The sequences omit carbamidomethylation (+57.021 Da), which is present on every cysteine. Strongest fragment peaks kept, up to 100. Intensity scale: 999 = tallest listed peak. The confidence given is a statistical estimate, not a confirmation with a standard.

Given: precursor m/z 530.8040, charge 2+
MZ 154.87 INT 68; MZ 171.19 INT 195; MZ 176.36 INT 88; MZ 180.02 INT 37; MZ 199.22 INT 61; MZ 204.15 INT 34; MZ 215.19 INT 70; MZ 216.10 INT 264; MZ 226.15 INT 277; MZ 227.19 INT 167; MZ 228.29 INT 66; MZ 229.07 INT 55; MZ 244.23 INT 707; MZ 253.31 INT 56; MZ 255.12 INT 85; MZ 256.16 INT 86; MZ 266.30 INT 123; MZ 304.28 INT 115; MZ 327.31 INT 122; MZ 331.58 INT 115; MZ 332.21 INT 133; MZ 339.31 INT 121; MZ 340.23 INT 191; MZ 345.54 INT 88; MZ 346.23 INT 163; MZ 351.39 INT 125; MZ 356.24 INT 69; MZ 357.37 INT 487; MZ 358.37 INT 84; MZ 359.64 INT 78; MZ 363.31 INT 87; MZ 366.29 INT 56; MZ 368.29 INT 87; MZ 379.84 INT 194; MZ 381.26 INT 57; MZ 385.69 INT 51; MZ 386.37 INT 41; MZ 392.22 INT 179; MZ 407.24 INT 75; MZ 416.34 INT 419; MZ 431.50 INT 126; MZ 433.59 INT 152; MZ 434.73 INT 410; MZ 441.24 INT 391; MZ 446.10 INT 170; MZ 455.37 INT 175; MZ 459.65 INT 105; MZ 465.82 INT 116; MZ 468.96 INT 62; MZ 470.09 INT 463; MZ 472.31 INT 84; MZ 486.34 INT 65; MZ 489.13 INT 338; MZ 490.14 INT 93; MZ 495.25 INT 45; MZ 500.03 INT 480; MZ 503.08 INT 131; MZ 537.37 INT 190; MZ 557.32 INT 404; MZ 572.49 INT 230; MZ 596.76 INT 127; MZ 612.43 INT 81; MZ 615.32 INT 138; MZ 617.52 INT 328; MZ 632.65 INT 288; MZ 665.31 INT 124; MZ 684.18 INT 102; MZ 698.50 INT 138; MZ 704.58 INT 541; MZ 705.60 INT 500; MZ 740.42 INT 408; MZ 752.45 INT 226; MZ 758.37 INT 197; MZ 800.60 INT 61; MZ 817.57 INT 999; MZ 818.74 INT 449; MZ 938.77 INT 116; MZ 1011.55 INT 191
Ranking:
- NELSFILPK	fairly confident
PTMs: none
Elemental formula: C50H81N11O14
Monoisotopic mass: 1059.5964 Da
Matched intensity: 25%
Bonds covered: 3 of 8
Precursor neutral mass: 1059.593 Da
Peak annotations: 226.15 is b2-H2O, 244.23 is y2 or b2, 339.31 is b3-H2O or y3-H2O, 340.23 is b3-NH3, 357.37 is y3, 358.37 is y3 M+1, 617.52 is y5, 704.58 is y6, 817.57 is y7 or b7

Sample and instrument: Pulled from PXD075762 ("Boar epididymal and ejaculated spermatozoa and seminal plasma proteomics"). This one is from Sus scrofa domesticus. Recorded for this sample: strain: Pietrain; material: epididymal spermatozoa; health: mature fertile; fraction: gel band 16; extract: SDS extraction, SDS-PAGE in-gel tryptic digest. The protein sample was treated with trypsin for digestion. Note that the data were acquired on LTQ Orbitrap Velos with CID fragmentation. Low-resolution MS/MS; allow 0.5 m/z on fragment masses.